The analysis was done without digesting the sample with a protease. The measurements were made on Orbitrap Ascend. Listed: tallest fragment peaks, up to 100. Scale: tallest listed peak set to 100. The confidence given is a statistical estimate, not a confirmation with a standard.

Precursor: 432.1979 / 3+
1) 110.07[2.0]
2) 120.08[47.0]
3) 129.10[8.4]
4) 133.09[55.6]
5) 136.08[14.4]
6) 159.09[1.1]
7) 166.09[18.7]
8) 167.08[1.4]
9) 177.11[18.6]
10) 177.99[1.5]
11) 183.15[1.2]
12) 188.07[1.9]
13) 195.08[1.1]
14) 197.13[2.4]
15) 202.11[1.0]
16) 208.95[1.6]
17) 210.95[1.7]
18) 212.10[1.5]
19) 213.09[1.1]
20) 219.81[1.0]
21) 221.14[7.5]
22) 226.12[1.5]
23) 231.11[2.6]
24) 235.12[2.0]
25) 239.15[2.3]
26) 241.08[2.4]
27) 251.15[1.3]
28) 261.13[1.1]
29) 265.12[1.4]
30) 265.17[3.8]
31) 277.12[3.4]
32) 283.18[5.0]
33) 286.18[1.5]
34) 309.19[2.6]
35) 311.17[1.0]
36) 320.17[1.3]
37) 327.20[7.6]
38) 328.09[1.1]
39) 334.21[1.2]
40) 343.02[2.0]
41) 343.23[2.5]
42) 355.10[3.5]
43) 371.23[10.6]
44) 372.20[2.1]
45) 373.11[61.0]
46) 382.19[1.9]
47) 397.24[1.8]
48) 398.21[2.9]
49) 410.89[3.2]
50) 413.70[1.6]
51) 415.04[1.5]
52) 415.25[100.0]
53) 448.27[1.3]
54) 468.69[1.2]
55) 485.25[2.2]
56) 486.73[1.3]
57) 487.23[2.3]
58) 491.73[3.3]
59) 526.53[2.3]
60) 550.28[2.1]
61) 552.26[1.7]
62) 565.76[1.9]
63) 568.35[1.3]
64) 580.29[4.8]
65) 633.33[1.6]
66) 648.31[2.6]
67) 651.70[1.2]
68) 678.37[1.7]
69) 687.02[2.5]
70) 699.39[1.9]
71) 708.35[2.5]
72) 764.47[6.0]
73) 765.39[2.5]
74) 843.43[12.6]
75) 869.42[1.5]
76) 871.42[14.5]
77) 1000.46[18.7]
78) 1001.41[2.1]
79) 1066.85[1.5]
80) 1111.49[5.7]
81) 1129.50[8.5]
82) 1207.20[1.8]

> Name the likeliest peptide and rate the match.
KYREMYEEF
Confidence in the match: secure, 99%

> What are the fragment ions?
166.09 [y1]; 448.27 [b3]; 708.35 [b5]; 871.42 [b6]; 1000.46 [b7]; 1129.50 [b8]; 277.12 [y2-H2O]; 491.73 [b7-H2O^2+]; 1111.49 [b8-H2O]; 120.08 [imm F]; 136.08 [imm Y]